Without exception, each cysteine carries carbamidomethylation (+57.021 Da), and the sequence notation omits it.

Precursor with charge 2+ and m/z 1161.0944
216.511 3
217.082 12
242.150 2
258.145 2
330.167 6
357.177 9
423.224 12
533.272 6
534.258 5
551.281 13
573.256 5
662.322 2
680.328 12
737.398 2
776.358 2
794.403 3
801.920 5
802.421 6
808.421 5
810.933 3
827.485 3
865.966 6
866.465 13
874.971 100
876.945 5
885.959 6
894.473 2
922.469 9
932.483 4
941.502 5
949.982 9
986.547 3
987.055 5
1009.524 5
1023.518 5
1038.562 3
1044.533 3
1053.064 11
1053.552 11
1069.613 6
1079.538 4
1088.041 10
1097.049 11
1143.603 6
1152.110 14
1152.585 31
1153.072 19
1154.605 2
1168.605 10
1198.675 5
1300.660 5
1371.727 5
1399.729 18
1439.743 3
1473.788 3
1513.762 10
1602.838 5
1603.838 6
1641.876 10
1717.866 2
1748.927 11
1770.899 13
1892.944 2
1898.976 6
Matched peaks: 423.224 [y3 +FEK]; 551.281 [y4 +Q]; 680.328 [y5 +E]; 808.421 [y6 +K]; 922.469 [y7 +N]; 1168.605 [y9 +FV]; 1439.743 [y11 +RD]; 1748.927 [y14 +PVI]; 874.971 [y14^2+]; 932.483 [y15^2+ +D]; 1053.064 [y17^2+ +LQ]; 217.082 [b2 +SE]; 330.167 [b3 +L]; 573.256 [b5 +QD]; 1038.562 [b9]; 1300.660 [b11 +DF]; 1399.729 [b12 +V]; 1513.762 [b13 +N]; 1641.876 [b14 +K]; 1770.899 [b15 +E]; 885.959 [b15^2+]; 1898.976 [b16 +Q]; 949.982 [b16^2+]; 1023.518 [b17^2+ +F]; 1088.041 [b18^2+ +E]; 258.145 [y2-18]; 533.272 [y4-18]; 534.258 [y4-17]; 662.322 [y5-18]; 865.966 [y14-18^2+]; 866.465 [y14-17^2+]; 1044.533 [y17-17^2+]; 876.945 [b15-18^2+]; 1079.538 [b18-17^2+]; 1371.727 [a12]; 1152.110 [precursor-18^2+]; 1152.585 [precursor-17^2+]; 242.150 [internal-LQ]; 357.177 [internal-LQD]
Candidate peptides:
#1 SELQDPVIRDFVNKEQFEK, very strong
Modifications: none; Share of listed intensity explained: 77%; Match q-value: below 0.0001; Protein match: Sulfurtransferase (FRAAL0943, Q0RS56); Organism: Frankia alni; Neutral mass: 2320.174 Da; Order not shown by the fragments: S1-E2, P6-I8

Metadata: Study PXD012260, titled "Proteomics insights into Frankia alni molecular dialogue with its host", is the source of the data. Biological source: Frankia alni ACN14a. Experimental condition: strain: ACN14a. The proteins had been digested by trypsin. Recorded on Q Exactive.